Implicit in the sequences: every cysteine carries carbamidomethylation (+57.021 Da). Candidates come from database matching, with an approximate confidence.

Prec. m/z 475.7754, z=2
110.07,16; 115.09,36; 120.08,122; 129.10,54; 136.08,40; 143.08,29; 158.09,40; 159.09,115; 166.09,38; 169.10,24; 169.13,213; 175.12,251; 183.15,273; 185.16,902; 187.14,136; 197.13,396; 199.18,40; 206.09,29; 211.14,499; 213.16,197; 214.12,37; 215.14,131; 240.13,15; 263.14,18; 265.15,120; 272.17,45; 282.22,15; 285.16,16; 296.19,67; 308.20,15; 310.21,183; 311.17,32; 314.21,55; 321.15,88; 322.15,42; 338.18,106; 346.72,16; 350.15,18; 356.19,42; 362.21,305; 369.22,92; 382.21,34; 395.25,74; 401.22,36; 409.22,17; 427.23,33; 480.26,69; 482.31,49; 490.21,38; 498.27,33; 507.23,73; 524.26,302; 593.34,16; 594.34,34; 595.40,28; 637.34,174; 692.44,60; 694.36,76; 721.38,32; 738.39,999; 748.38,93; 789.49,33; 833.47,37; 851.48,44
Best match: VITLWYR (confidence 0.99)
Chemical formula: C47H71N11O10 | Monoisotopic mass: 949.5385 Da | Mass error: -2.4 ppm | Explained intensity: 58% | Observed mass: 949.536 Da | Order taken from the database: none
Annotation:
110.07,16 (unassigned); 115.09,36 (unassigned); 120.08,122 (unassigned); 129.10,54 (unassigned); 136.08,40 (imm. Y); 143.08,29 (unassigned); 158.09,40 (y1-NH3); 159.09,115 (imm. W); 166.09,38 (unassigned); 169.10,24 (unassigned); 169.13,213 (unassigned); 175.12,251 (y1); 183.15,273 (unassigned); 185.16,902 (a2); 187.14,136 (int IT-CO); 197.13,396 (int IT-H2O); 199.18,40 (unassigned); 206.09,29 (unassigned); 211.14,499 (unassigned); 213.16,197 (b2); 214.12,37 (unassigned); 215.14,131 (int IT); 240.13,15 (unassigned); 263.14,18 (unassigned); 265.15,120 (unassigned); 272.17,45 (unassigned); 282.22,15 (unassigned); 285.16,16 (unassigned); 296.19,67 (b3-H2O); 308.20,15 (unassigned); 310.21,183 (unassigned); 311.17,32 (unassigned); 314.21,55 (b3); 321.15,88 (y2-NH3); 322.15,42 (int WY-CO); 338.18,106 (y2); 346.72,16 (unassigned); 350.15,18 (int WY); 356.19,42 (unassigned); 362.21,305 (unassigned); 369.22,92 (unassigned); 382.21,34 (unassigned); 395.25,74 (unassigned); 401.22,36 (int TLW); 409.22,17 (unassigned); 427.23,33 (unassigned); 480.26,69 (unassigned); 482.31,49 (unassigned); 490.21,38 (unassigned); 498.27,33 (unassigned); 507.23,73 (y3-NH3); 524.26,302 (y3); 593.34,16 (unassigned); 594.34,34 (unassigned); 595.40,28 (unassigned); 637.34,174 (y4); 692.44,60 (unassigned); 694.36,76 (unassigned); 721.38,32 (unassigned); 738.39,999 (y5); 748.38,93 (unassigned); 789.49,33 (unassigned); 833.47,37 (y6-H2O); 851.48,44 (y6)

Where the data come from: The sample analysed here came from Homo sapiens. The enzyme used for digestion was trypsin. Fragmentation was done with HCD.